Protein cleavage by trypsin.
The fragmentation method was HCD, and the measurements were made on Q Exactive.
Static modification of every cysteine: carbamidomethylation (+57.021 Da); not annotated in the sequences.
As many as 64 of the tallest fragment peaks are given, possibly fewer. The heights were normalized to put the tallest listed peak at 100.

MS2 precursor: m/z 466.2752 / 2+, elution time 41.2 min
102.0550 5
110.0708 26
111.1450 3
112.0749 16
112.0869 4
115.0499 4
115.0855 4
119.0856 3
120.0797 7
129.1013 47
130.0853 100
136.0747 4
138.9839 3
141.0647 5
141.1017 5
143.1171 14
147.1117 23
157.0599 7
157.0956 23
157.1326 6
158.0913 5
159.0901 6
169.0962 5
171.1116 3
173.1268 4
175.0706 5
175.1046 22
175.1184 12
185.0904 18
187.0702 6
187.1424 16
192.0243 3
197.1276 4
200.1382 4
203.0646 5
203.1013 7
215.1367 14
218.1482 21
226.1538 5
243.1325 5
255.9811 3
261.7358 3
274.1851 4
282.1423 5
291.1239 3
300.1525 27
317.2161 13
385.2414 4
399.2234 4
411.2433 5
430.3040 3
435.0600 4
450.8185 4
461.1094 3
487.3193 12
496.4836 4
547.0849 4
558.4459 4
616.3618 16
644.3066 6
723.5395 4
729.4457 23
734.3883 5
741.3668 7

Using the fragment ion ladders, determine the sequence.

The precursor has m/z 466.2752 and charge 2+, which gives a neutral mass of 930.536 Da.

y ions in order from the C-terminus, measured from water plus a proton (19.018):
y1 147.1117: +128.0939 = K
y2 218.1482: +71.0365 = A
y3 317.2161: +99.0679 = V
y4 430.3040: +113.0879 = L/I
y5 487.3193: +57.0153 = G
y6 616.3618: +129.0425 = E
y7 729.4457: +113.0839 = L/I
What is left from the last y ion to MH+: 202.10 = maybe A + M, or T + T; order not shown

The steps fix <gap 202.10>LEGLVAK, where a mass stands for residues that they leave open. Any L could be I.

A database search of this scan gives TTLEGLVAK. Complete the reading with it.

202.10: TT, 202.095 by calculation
The peptide's calculated mass is 930.539 Da.

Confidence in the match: 0.99
Identified fragments: [(130.0853, "y1-NH3"), (129.1013, "y1-H2O"), (300.1525, "int. LEG"), (147.1117, "y1"), (729.4457, "y7"), (175.1046, "a2"), (218.1482, "y2"), (185.0904, "b2-H2O"), (616.3618, "y6"), (317.2161, "y3"), (487.3193, "y5"), (203.1013, "b2"), (102.0550, "E immonium"), (282.1423, "int. LEG-H2O"), (200.1382, "y2-H2O"), (399.2234, "int. EGLV"), (430.3040, "y4")]